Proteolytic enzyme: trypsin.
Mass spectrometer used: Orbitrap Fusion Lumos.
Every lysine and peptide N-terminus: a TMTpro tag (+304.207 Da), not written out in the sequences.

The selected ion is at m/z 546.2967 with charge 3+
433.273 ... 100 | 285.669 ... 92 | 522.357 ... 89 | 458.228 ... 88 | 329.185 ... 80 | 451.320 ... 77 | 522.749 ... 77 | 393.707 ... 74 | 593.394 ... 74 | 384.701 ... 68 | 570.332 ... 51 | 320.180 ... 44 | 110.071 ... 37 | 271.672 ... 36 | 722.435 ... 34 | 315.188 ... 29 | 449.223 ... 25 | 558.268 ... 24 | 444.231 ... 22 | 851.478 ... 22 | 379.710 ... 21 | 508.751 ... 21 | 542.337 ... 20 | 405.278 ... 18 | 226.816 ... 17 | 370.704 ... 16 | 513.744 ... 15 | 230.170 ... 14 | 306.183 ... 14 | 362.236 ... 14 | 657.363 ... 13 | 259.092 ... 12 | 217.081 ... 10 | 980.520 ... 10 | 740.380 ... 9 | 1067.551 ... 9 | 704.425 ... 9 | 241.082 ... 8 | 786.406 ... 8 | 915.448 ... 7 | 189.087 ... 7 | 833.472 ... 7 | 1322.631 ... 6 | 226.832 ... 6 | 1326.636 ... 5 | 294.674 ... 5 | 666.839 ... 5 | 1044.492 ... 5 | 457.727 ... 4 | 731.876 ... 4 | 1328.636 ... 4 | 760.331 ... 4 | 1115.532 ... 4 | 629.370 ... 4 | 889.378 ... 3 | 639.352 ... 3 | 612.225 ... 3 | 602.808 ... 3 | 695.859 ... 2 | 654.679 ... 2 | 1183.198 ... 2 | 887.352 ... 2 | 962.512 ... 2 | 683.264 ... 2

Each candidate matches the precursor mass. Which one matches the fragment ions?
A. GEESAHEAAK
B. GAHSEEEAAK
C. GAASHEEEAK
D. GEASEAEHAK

Choice B (GAHSEEEAAK).

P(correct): 99%
Peaks accounted for: 110.07 -> immonium H, 189.09 -> int. SE-CO, 217.08 -> int. SE, 241.08 -> int. EE-H2O, 259.09 -> int. EE, 285.67 -> b3 2+, 320.18 -> b4-H2O 2+, 329.19 -> b4 2+, 362.24 -> b1, 384.70 -> b5-H2O 2+, 393.71 -> b5 2+, 405.28 -> a2, 433.27 -> b2, 449.22 -> b6-H2O 2+, 451.32 -> y1, 458.23 -> b6 2+, 513.74 -> b7-H2O 2+, 522.36 -> y2, 522.75 -> b7 2+, 542.34 -> a3, 558.27 -> b8 2+, 570.33 -> b3, 593.39 -> y3, 602.81 -> y8 2+, 629.37 -> a4, 639.35 -> b4-H2O, 657.36 -> b4, 704.43 -> y4-H2O, 722.44 -> y4, 786.41 -> b5, 833.47 -> y5-H2O, 851.48 -> y5, 915.45 -> b6, 962.51 -> y6-H2O, 980.52 -> y6, 1044.49 -> b7, 1067.55 -> y7, 1115.53 -> b8